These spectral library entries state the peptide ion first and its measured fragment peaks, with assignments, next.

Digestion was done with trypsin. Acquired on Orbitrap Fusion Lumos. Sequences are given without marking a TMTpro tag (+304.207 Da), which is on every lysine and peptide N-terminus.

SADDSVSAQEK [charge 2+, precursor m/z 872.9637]
226.822 | 22
230.170 | 33
232.177 | 9
305.214 | 24 [intact tag]
388.287 | 12
392.246 | 31 [b1+]
451.320 | 69 [y1+]
463.283 | 15 [b2+]
578.310 | 50 [b3+]
580.362 | 46 [y2+]
691.397 | 10 [y3-NH3+]
693.337 | 80 [b4+]
708.423 | 40 [y3+]
779.458 | 30 [y4+]
780.370 | 44 [b5+]
851.441 | 17 [a6+]
861.427 | 12 [b6-H2O+]
863.958 | 37 [parent-H2O++]
866.490 | 67 [y5+]
879.437 | 49 [b6+]
948.458 | 13 [b7-H2O+]
965.557 | 13 [y6+]
966.468 | 35 [b7+]
1009.505 | 6
1019.493 | 18 [b8-H2O+]
1037.507 | 32 [b8+]
1052.591 | 48 [y7+]
1165.566 | 33 [b9+]
1167.615 | 28 [y8+]
1282.643 | 13 [y9+]
1294.609 | 36 [b10+]
1312.619 | 10
1353.686 | 15 [y10+]
1440.714 | 13
1515.759 | 17
1569.782 | 17
1583.786 | 46
1585.786 | 72
1586.795 | 100
1589.798 | 78
Match confidence: 99%

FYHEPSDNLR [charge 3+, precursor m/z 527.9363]
110.071 | 70 [immonium H]
136.075 | 8 [immonium Y]
175.119 | 10 [y1+]
226.822 | 19
249.099 | 2 [int. HE-H2O]
267.108 | 4 [int. HE]
288.202 | 3 [y2+]
305.214 | 3 [intact tag]
317.109 | 3 [int. SDN]
351.181 | 5 [y6++]
354.710 | 2
362.708 | 8
376.705 | 13 [b3++]
385.219 | 3 [y3-NH3+]
402.246 | 21 [y3+]
414.162 | 6 [int. PSDN]
424.287 | 11 [a1+]
441.227 | 6 [b4++]
451.320 | 3
452.282 | 53 [b1+]
499.251 | 3
517.273 | 4 [y4+]
522.267 | 3 [parent-NH3+++]
587.284 | 2
587.350 | 19 [a2+]
604.304 | 18 [y5+]
615.346 | 100 [b2+]
639.297 | 2 [b8-NH3++]
683.347 | 4 [y6-H2O+]
684.335 | 7 [y6-NH3+]
701.356 | 83 [y6+]
722.315 | 2
724.411 | 3 [a3+]
745.369 | 2
752.404 | 4 [b3+]
777.406 | 2
812.390 | 4 [y7-H2O+]
830.399 | 13 [y7+]
881.446 | 2 [b4+]
967.460 | 4 [y8+]
Match confidence: 99%

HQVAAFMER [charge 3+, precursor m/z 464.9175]
110.071 | 9 [immonium H]
120.081 | 5 [immonium F]
175.119 | 17 [y1+]
183.113 | 6
207.643 | 26
221.640 | 18 [b1++]
226.816 | 14
226.832 | 6
230.153 | 41
271.672 | 19
285.669 | 71 [b2++]
287.135 | 7 [y2-NH3+]
290.150 | 8 [int. AAF]
305.214 | 9 [intact tag]
312.693 | 21
321.206 | 18
335.203 | 12 [b3++]
360.029 | 5
361.024 | 6
362.026 | 8
370.722 | 10 [b4++]
385.146 | 3
397.728 | 4 [b5-NH3++]
406.241 | 5 [b5++]
414.278 | 30 [a1+]
418.176 | 9 [y3-NH3+]
432.086 | 5
435.202 | 11 [y3+]
441.272 | 4
442.273 | 100 [b1+]
527.249 | 5
542.337 | 4 [a2+]
565.243 | 4 [y4-NH3+]
570.331 | 14 [b2+]
582.269 | 24 [y4+]
653.307 | 35 [y5+]
724.344 | 81 [y6+]
823.412 | 25 [y7+]
934.441 | 9 [y8-NH3+]
951.472 | 8 [y8+]
Match confidence: 99%